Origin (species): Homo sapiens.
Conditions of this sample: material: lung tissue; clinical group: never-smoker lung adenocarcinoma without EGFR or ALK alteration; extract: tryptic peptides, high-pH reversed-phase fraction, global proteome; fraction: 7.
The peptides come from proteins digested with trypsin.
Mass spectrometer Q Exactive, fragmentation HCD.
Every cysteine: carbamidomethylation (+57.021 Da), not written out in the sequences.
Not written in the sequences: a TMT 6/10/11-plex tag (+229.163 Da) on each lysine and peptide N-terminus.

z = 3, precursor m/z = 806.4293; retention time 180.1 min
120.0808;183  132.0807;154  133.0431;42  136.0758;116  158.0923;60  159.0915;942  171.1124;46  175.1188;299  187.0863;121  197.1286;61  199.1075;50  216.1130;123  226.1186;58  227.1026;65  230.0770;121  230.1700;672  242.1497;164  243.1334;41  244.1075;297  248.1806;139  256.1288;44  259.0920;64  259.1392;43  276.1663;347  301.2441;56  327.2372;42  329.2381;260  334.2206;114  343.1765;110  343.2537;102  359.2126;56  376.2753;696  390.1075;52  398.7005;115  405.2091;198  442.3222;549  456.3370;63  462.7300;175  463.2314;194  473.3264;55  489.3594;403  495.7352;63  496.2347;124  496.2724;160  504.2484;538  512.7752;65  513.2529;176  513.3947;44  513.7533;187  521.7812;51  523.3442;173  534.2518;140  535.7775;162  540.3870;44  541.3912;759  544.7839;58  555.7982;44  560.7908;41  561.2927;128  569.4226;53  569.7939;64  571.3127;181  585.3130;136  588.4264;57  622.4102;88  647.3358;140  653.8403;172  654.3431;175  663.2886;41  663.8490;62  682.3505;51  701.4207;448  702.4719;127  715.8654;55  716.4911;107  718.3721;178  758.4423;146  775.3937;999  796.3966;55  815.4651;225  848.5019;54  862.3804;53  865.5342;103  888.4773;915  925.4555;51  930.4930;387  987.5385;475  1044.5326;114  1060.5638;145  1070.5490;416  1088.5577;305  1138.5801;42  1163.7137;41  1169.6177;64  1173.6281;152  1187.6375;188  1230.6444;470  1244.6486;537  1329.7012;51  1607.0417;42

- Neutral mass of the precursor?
  By the relation M = (m/z − 1.00728) × 3, M is 2416.266 Da.

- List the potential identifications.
  1. VLVCGGDGTVGWVLGALEETR (prob. 0.99)

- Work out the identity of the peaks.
  175.1188 = y1, 276.1663 = y2, 405.2091 = y3, 534.2518 = y4, 647.3358 = y5, 718.3721 = y6, 775.3937 = y7, 888.4773 = y8, 987.5385 = y9, 1173.6281 = y10, 1230.6444 = y11, 329.2381 = b1, 442.3222 = b2, 541.3912 = b3, 701.4207 = b4, 758.4423 = b5, 815.4651 = b6, 930.4930 = b7, 1088.5577 = b9, 1187.6375 = b10, 1244.6486 = b11, 158.0923 = y1-NH3, 259.1392 = y2-NH3, 1070.5490 = b9-H2O, 1169.6177 = b10-H2O, 301.2441 = a1, 513.3947 = a3, 1060.5638 = a9, 171.1124 = internal LG, 216.1130 = internal GW-CO, 230.0770 = internal GGD, 242.1497 = internal LGA, 243.1334 = internal LE, 244.1075 = internal GW, 259.0920 = internal EE, 343.1765 = internal VGW, 390.1075 = internal CGGD, 133.0431 = C(cam) immonium, 159.0915 = W immonium, 230.1700 = tag ion

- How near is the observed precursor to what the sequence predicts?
  Taking 806.4281 as the calculated m/z, the error equals +1.5 ppm.

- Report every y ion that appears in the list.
  y1, y2, y3, y4, y5, y6, y7, y8, y9, y10 and y11.